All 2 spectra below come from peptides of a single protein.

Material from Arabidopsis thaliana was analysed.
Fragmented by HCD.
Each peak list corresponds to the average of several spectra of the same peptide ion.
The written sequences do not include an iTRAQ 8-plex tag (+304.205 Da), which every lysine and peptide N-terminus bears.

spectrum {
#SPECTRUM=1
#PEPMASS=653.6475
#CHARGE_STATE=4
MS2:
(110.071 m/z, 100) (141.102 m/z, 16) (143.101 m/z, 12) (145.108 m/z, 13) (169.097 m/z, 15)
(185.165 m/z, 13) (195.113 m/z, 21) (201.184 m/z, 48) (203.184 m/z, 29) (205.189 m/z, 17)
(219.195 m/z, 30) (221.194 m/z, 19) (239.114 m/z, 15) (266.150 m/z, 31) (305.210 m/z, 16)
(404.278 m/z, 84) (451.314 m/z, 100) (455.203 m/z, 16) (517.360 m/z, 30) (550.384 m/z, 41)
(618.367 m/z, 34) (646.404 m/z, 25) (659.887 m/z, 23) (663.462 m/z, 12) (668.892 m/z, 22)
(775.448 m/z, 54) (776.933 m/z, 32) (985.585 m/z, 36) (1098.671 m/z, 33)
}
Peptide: VIEEPLIHTFSLPPALVK
P(correct): 99%
Alternative assignments: none
Assignments:
mz,ion
451.31,y1
110.07,H immonium
404.28,b1
775.45,b4
550.38,y2
985.59,b6
618.37,b8(2+)
1098.67,b7
776.93,b11-H2O(2+)
266.15,int. PPA
517.36,b2
646.40,b3
659.89,b9-H2O(2+)
668.89,b9(2+)
195.11,int. PP
141.10,int. PA-CO
305.21,whole tag
169.10,int. PA
239.11,int. HT
663.46,y3

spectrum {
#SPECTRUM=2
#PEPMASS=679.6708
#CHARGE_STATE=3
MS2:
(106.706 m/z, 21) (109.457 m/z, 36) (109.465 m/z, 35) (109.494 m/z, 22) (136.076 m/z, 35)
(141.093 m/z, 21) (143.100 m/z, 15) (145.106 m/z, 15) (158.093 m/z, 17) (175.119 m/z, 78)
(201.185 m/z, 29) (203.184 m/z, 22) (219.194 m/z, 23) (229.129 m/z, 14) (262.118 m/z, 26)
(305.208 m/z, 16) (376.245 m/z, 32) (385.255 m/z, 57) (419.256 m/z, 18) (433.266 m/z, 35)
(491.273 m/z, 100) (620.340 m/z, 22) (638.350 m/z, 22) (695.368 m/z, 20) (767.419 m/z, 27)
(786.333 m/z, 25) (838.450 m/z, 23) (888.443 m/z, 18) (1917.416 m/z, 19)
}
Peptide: ADFGGSSDGTAFNFLAR
P(correct): 99%
Alternative assignments: none
Assignments:
mz,ion
491.27,b2
175.12,y1
376.25,b1
767.42,y6
262.12,int. FN
838.45,y7
620.34,y5
638.35,b3
695.37,b4
158.09,y1-NH3
305.21,whole tag
229.13,y2-NH3

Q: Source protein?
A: Allene oxide synthase, chloroplastic (CYP74A, Q96242).

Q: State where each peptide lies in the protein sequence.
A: ADFGGSSDGTAFNFLAR (207-223), VIEEPLIHTFSLPPALVK (262-279).

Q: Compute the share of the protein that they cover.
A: A total of 35 of 518 residues (7%).